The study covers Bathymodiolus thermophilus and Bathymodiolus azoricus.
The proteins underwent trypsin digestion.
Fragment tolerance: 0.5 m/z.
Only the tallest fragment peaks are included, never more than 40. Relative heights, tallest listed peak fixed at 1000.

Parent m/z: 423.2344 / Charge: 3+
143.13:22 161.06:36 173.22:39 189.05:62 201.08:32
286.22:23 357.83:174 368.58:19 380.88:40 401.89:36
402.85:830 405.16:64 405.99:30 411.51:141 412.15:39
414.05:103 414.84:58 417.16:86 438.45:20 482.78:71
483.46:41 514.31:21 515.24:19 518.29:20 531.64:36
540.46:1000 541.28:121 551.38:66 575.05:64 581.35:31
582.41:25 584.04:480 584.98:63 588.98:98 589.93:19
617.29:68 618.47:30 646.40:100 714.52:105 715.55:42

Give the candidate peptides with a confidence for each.
1) TSDTQLALYKK (0.99)

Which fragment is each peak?
551.38 y_4
482.78 y_8 2+
540.46 y_9 2+
584.04 y_10 2+
189.05 b_2
405.16 b_4
646.40 b_6
161.06 a_2
417.16 p-H2O 3+

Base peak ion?
m/z 540.46 = y_9 2+; the last 9 residues (DTQLALYKK), charge 2+.